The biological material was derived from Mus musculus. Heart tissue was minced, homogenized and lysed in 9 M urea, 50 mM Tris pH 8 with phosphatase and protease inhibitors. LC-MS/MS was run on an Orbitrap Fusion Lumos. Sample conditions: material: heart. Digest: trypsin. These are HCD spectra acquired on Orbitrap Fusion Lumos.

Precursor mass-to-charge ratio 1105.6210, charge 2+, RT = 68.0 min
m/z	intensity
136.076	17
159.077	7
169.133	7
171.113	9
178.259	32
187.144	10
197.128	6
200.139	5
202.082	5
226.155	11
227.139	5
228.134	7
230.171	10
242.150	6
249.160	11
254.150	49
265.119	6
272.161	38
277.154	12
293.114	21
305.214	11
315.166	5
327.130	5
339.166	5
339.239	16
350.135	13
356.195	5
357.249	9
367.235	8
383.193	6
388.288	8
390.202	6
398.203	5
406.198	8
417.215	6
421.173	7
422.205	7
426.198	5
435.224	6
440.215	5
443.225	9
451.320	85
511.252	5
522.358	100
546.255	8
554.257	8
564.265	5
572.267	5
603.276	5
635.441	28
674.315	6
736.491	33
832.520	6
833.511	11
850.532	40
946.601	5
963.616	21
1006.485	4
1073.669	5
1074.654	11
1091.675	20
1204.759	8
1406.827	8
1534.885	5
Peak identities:
ion	m/z
y1 +K[TMTpro]	451.320
y2 +A	522.358
y3 +I	635.441
y4 +T	736.491
y5 +N	850.532
y6 +L	963.616
y7 +Q	1091.675
y8 +I	1204.759
b2 +IG	171.113
b3 +T	272.161
b10	1006.485
y5-H2O	832.520
y5-NH3	833.511
y7-H2O	1073.669
y7-NH3	1074.654
b3-H2O	254.150
b4-H2O	367.235
internal GT	159.077
internal NI-CO	200.139
internal SN	202.082
internal NI	228.134
internal IQ	242.150
internal IY-CO	249.160
internal YE-CO	265.119
internal IY	277.154
internal YE	293.114
internal SNI	315.166
internal YEG	350.135
internal NIQ	356.195
internal IYE	406.198
internal YEGA	421.173
internal GTIY	435.224
internal SNIQ	443.225
imm. Y	136.076
tag ion	305.214
Suggested sequence: IGTIYEGASNIQLNTIAK[TMTpro] [99%]
PTMs: a TMTpro tag on K18
Error: -0.2 ppm
Bonds covered: 10 of 17
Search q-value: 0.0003
Protein match: Short/branched chain specific acyl-CoA dehydrogenase, mitochondrial (Acadsb, Q9DBL1)
Residues: 409-426